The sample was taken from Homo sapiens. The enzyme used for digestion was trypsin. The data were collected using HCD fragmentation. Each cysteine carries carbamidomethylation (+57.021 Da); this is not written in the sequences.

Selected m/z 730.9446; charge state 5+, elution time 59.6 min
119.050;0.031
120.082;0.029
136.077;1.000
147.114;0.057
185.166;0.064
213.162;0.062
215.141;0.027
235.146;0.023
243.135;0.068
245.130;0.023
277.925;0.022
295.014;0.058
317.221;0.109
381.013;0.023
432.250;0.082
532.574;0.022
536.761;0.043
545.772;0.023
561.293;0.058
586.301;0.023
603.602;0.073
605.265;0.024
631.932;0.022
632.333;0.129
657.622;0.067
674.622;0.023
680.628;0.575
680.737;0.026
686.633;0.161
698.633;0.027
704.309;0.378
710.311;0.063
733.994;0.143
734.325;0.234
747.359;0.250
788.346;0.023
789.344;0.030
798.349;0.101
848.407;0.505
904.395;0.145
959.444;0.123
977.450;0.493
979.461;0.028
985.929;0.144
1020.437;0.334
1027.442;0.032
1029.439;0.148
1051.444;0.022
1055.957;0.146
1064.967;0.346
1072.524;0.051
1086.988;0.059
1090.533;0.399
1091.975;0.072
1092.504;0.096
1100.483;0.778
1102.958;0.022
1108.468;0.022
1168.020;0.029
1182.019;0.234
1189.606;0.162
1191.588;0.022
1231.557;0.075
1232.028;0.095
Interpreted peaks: immonium F at 120.082 | immonium Y at 136.077 | y1 at 147.114 | VI-CO internal at 185.166 | VI internal at 213.162 | IE-CO internal at 215.141 | IE internal at 243.135 | b2 at 245.130 | y3 at 317.221 | y4 at 432.250 | b16^3 at 532.574 | y10-H2O^2 at 536.761 | y10^2 at 545.772 | y5 at 561.293 | y11-H2O^2 at 586.301 | PDYSAA internal at 605.265 | y6 at 632.333 | b19^3 at 657.622 | b20^3 at 686.633 | b21^3 at 710.311 | b22^3 at 733.994 | b22^3+i at 734.325 | y7 at 747.359 | b23^3 at 788.346 | b16-H2O^2 at 789.344 | b16^2 at 798.349 | y8 at 848.407 | b18^2 at 904.395 | y9-H2O at 959.444 | y9 at 977.450 | b19^2 at 985.929 | b20-H2O^2 at 1020.437 | b20^2 at 1029.439 | b21-H2O^2 at 1055.957 | b21^2 at 1064.967 | y10-H2O at 1072.524 | y10 at 1090.533 | b22^2 at 1100.483 | b23^2 at 1182.019 | y11 at 1189.606 | b24^2 at 1231.557
Top hit: FPTSLGGHGADAMHTDPDYSAAYVVIETDAEDGIK - 99%
Mods: none; Calculated mass: 3649.6519 Da; Error: +9.5 ppm; Taxon: Homo sapiens; Observed mass: 3649.687 Da